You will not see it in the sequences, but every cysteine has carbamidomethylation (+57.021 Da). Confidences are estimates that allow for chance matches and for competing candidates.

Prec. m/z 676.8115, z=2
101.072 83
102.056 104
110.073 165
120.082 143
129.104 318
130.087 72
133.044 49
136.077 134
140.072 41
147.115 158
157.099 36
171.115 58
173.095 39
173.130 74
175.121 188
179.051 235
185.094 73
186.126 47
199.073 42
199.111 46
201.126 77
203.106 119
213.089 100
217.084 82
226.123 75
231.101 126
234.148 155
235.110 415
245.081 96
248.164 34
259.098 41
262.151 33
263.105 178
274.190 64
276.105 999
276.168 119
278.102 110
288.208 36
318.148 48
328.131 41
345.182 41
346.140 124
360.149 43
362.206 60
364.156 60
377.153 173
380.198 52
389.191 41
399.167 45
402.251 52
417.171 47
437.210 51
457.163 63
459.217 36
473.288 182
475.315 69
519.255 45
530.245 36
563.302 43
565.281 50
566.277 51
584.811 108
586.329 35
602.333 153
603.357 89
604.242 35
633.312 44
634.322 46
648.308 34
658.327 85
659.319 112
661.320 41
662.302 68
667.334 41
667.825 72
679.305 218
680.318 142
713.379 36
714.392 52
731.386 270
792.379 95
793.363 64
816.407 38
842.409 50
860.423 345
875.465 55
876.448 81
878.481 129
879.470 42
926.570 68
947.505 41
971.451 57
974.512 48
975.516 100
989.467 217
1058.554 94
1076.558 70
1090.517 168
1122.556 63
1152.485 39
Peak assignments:
175.121: y1
274.190: y2
402.251: y3
473.288: y4
602.333: y5
860.423: y7
989.467: y8
1090.517: y9
263.105: b2
364.156: b3
842.409: y7-H2O
971.451: y8-H2O
346.140: b3-H2O
235.110: a2
101.072: immonium Q
102.056: immonium E
120.082: immonium F
Top hit: DFTEEEEAQVR (prob. 0.99)
PTMs: none
Chemical formula: C56H85N15O24
Precursor error: +14.2 ppm
Intensity explained: 26%
Bond coverage: 8 of 10
Organism: Homo sapiens
Measured neutral mass: 1351.608 Da
Order taken from the database: D1-F2

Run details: The sample comes from Homo sapiens. Sample conditions: strain: HK-2; material: cells; treatment: sodium oxalate. Proteins were subjected to digestion with trypsin. For these measurements the instrument was Q Exactive and fragmentation was done by HCD.